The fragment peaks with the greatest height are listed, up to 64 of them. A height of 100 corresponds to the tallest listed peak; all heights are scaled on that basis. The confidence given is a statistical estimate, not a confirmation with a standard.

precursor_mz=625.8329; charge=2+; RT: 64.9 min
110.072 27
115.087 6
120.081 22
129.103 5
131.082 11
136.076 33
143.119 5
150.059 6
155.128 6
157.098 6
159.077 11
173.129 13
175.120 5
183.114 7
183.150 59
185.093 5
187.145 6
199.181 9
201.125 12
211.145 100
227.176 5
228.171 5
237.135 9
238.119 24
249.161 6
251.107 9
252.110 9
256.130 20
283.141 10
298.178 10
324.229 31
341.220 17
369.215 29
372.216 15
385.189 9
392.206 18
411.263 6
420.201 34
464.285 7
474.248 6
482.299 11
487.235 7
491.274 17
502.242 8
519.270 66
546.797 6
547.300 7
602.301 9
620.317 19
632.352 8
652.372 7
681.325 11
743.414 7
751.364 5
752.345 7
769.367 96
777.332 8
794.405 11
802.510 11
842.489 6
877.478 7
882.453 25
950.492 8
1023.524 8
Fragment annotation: 150.059 y1+ +M; 251.107 y2+ +T; 487.235 y4+ +HV; 769.367 y7+ +PAN; 385.189 y7++; 882.453 y8+ +L; 546.797 y10++ +PL; 159.077 b2+ +AS; 256.130 b3+ +P; 369.215 b4+ +L; 482.299 b5+ +L; 751.364 y7-H2O+; 752.345 y7-NH3+; 238.119 b3-H2O+; 464.285 b5-H2O+; 131.082 a2+; 341.220 a4+; 283.141 int PAN; 298.178 int SPL; 324.229 int PLL; 411.263 int SPLL; 420.201 int PANH; 519.270 int PANHV; 620.317 int PANHVT; 110.072 H immonium; 547.300 y10++ isotope
Potential peptides: {"ASPLLPANHVTM": "99%"}
Formula: C55H91N15O16S; Mass error: +1.9 ppm; Backbone bonds with an ion: 7 of 11; From protein: Isoleucine--tRNA ligase, mitochondrial (IARS2, Q9NSE4); Cleavage: one end was not made by the enzyme; Order not shown by the fragments: A1-S2, P6-N8, H9-V10

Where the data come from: Origin (species): Homo sapiens. Sample conditions: strain: SNU-16; material: cells; health: stomach cancer; fraction: fraction 6. Enzymatic digestion was performed using trypsin. MS2 spectra: HCD, acquired on Q Exactive.